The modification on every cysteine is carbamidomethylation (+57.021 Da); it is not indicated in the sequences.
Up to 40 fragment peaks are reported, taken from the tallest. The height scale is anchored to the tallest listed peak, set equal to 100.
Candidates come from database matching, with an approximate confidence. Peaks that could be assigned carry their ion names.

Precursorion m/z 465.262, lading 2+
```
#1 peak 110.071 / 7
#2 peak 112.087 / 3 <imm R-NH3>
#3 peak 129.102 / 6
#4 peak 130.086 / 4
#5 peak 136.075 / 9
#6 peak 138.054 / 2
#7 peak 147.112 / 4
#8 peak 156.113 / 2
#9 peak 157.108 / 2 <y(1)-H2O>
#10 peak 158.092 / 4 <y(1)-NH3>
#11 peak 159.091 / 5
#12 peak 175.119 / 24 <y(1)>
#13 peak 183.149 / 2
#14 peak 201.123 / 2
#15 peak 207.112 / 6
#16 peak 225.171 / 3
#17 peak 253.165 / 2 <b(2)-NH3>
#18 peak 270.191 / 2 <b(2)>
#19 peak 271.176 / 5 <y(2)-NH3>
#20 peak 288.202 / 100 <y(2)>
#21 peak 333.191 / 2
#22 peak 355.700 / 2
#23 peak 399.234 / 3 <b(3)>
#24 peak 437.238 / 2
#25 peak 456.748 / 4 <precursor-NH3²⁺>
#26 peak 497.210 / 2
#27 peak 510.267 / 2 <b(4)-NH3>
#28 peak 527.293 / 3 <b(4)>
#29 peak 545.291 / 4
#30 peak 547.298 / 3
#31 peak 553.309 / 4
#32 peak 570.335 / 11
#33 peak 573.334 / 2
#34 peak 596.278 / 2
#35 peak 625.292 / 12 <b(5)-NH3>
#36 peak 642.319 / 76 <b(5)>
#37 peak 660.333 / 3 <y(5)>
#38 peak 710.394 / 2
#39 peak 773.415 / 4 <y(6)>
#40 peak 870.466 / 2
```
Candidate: RLEQDIR [high, 99%]
Modifications: none | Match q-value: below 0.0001 | Neutral mass: 928.509 Da | Stretches of unproven order: none

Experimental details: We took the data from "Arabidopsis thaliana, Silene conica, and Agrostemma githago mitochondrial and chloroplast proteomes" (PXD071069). Conditions of this sample: organism: Arabidopsis thaliana; strain: Col-0; material: purified chloroplasts from rosette leaves; time: about 9 weeks after sowing; medium: potting mix, short day (10 h light); extract: PreOmics iST lysis, S-trap tryptic digest. Digestion of the proteins employed trypsin. Instrument: Q Exactive HF (fragmentation by HCD).